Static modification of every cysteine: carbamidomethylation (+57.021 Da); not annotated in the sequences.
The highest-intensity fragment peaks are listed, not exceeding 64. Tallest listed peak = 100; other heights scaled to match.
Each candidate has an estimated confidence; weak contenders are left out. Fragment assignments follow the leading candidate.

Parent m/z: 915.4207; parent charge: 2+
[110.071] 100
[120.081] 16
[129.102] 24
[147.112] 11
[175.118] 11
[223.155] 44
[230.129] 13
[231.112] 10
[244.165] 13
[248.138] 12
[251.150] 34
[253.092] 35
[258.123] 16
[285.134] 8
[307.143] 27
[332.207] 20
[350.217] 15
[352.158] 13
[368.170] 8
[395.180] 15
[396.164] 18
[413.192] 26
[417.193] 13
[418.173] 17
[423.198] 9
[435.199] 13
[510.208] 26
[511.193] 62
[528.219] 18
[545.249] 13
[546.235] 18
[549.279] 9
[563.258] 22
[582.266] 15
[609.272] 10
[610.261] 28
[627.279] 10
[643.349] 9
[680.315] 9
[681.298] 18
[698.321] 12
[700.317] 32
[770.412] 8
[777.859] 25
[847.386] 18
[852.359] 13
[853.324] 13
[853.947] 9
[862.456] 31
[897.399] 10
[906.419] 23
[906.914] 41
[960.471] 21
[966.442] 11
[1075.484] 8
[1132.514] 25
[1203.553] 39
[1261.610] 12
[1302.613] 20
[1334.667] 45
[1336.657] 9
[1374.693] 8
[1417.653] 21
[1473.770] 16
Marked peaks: 110.07 imm(H), 120.08 imm(F), 129.10 y1-H2O, 147.11 y1, 248.14 a2, 253.09 int HD, 258.12 b2-H2O, 285.13 int FH, 307.14 y2, 352.16 int HDV, 395.18 b3-H2O, 396.16 b3-NH3, 413.19 b3, 417.19 y3-H2O, 418.17 y3-NH3, 423.20 int HDVA, 435.20 y3, 510.21 b4-H2O, 511.19 b4-NH3, 528.22 b4, 545.25 y4-H2O, 546.24 y4-NH3, 563.26 y4, 609.27 b5-H2O, 610.26 b5-NH3, 627.28 b5, 680.32 b6-H2O, 681.30 b6-NH3, 698.32 b6, 700.32 y5, 777.86 y13++, 847.39 y6, 852.36 b8-H2O, 906.42 parent-H2O++, 906.91 parent-NH3++, 960.47 y7, 1075.48 y8, 1132.51 y9, 1203.55 y10, 1302.61 y11, 1417.65 y12
Candidates, best first: {"QFHDVAGDIFHQQCK": "very high"}
Modified residues: only the fixed ones
Molecular formula: C80H116N24O24S
Precursor error: -2.5 ppm
Intensity explained: 71%
From protein: Glucose-6-phosphate 1-dehydrogenase (G6PD, P11413)
Location: 372-386
Taxon: Homo sapiens
Measured neutral mass: 1828.827 Da
Order not fixed by the main ion series: Q1-F2

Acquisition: The sample was prepared from Homo sapiens. Precursor fragmentation: HCD.